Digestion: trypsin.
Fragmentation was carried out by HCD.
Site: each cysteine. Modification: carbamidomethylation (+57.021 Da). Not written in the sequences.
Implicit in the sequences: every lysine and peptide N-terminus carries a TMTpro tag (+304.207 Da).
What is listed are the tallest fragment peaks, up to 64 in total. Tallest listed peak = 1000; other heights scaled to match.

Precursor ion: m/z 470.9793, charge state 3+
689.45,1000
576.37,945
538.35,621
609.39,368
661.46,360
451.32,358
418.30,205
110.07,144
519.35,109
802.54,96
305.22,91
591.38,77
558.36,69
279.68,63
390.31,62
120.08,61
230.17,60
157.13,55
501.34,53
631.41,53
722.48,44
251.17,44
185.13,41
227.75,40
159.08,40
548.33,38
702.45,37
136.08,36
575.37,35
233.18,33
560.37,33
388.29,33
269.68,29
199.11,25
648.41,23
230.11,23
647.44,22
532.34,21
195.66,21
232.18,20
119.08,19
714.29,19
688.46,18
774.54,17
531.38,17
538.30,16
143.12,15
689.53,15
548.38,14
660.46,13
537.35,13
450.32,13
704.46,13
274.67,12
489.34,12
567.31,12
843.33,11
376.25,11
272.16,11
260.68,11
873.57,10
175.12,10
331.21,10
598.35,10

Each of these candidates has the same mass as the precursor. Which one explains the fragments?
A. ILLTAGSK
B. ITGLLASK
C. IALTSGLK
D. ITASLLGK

B, which is ITGLLASK.

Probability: 99%
Annotation: y1 (451.32) | y2 (538.35) | y2++ (269.68) | y3 (609.39) | y4 (722.48) | b1 (418.30) | b2 (519.35) | b3 (576.37) | b4 (689.45) | b5 (802.54) | b6 (873.57) | y2-H2O++ (260.68) | y3-H2O (591.38) | y4-H2O (704.46) | b2-H2O (501.34) | b3-H2O (558.36) | a1 (390.31) | a4 (661.46) | a5 (774.54) | internal-LA-CO (157.13) | internal-TG (159.08) | internal-LA (185.13) | internal-TGL (272.16) | intact tag (305.22)